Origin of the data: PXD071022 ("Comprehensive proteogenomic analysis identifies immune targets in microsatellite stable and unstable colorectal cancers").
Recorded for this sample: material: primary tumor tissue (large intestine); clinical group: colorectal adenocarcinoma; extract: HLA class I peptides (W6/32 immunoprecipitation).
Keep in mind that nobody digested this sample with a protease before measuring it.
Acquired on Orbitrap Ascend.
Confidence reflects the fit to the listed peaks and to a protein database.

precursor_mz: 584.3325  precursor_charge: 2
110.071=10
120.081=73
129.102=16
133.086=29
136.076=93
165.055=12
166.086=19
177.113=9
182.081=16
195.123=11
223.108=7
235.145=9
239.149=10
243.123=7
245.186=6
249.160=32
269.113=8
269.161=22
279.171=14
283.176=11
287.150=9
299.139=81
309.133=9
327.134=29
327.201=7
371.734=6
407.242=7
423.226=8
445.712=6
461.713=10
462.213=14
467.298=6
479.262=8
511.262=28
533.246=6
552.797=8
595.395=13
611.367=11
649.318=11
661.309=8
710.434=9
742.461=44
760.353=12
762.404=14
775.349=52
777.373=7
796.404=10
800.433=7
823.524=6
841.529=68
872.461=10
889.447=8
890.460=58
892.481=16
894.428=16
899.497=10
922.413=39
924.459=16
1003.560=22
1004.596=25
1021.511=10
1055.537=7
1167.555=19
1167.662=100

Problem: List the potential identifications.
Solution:
- YYVFKVVHL - 99%

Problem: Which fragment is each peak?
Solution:
mz,ion
269.161,y2
467.298,y4
595.395,y5
742.461,y6
371.734,y6 2+
841.529,y7
1004.596,y8
327.134,b2
800.433,b6
899.497,b7
299.139,a2
1167.662,prec
110.071,Imm-H
120.081,Imm-F
136.076,Imm-Y
Likely co-fragmented peptide: LYEKDIQLF/2 at m/z 584.82, with y1 166.086, y2 279.171, b5 649.318, b6 762.404, b7 890.460, y7 892.481, y8 1055.537